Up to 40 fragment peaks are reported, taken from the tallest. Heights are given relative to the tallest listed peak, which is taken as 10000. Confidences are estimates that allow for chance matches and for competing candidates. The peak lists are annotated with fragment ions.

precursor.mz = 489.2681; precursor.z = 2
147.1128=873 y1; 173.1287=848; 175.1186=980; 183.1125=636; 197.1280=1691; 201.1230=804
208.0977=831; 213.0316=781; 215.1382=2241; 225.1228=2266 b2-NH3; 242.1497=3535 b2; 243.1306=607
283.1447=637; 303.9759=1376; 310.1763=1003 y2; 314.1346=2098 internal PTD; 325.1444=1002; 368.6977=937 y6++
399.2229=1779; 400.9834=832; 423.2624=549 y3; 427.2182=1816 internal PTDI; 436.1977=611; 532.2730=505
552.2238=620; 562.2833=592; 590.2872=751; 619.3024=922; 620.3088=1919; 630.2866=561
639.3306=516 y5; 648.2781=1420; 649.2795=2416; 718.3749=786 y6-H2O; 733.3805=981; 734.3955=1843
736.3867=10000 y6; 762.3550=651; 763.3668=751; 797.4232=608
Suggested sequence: LQPTDIYK
Confidence in the match: 99%
PTMs: none | Calculated mass: 976.5229 Da | Mass error: -1.3 ppm | Backbone bonds with an ion: 5 of 7 | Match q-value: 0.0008 | Organism: Bos taurus

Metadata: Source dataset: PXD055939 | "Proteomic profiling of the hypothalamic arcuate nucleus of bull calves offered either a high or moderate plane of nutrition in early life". Taxon: Bos taurus. Sample conditions: material: hypothalamic arcuate nucleus. Digestion was done with trypsin. Tandem mass spectra were obtained on Q Exactive HF by means of HCD fragmentation.